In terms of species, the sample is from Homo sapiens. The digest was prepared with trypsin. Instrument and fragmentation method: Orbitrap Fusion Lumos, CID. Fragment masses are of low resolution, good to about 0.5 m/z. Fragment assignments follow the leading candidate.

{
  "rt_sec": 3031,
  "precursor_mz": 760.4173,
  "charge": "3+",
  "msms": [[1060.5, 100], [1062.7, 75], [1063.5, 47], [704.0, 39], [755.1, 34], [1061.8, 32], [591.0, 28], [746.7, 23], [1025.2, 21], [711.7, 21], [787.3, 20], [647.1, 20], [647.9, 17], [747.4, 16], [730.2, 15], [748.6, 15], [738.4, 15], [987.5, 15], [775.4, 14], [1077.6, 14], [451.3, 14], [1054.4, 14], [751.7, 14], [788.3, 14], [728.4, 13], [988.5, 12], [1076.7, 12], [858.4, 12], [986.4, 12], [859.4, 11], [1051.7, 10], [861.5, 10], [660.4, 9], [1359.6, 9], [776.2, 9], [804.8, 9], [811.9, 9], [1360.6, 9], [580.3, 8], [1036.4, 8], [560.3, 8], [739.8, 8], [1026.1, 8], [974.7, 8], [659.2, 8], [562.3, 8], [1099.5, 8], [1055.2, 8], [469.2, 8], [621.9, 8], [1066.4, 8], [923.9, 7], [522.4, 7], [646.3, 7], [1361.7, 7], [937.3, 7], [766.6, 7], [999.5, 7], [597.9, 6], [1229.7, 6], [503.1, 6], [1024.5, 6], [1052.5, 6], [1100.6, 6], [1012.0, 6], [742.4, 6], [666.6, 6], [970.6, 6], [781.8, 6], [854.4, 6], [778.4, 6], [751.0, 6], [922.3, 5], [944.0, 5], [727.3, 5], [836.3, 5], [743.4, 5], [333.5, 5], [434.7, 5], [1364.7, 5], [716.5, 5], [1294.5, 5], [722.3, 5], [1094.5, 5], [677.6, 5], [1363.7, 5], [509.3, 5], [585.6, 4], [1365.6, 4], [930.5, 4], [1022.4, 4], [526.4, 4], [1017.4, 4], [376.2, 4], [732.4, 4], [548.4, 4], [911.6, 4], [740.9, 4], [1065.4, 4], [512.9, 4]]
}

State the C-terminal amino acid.
Residue: arginine (R).

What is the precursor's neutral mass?
Mass (neutral) 2278.230 Da, computed as (m/z − 1.00728) × 3.

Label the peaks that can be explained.
730.2 (y(6)), 787.3 (y(7) +G), 858.4 (y(8) +A), 986.4 (y(9) +Q), 1099.5 (y(10) +L), 376.2 (b(1) +[TMTpro]-A), 1051.7 (b(4) +K[TMTpro]EN), 591.0 (b(5)^2 +E), 711.7 (b(7)^2 +LQ), 747.4 (b(8)^2 +A), 775.4 (b(9)^2 +G), 1052.5 (b(4) M+1), 1100.6 (y(10) M+1)

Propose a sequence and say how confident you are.
1. [TMTpro]-AK[TMTpro]ENELQAGPWNTGR (secure, 99%)

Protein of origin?
Mitotic checkpoint serine/threonine-protein kinase BUB1 beta (BUB1B, O60566), residues 303 to 317.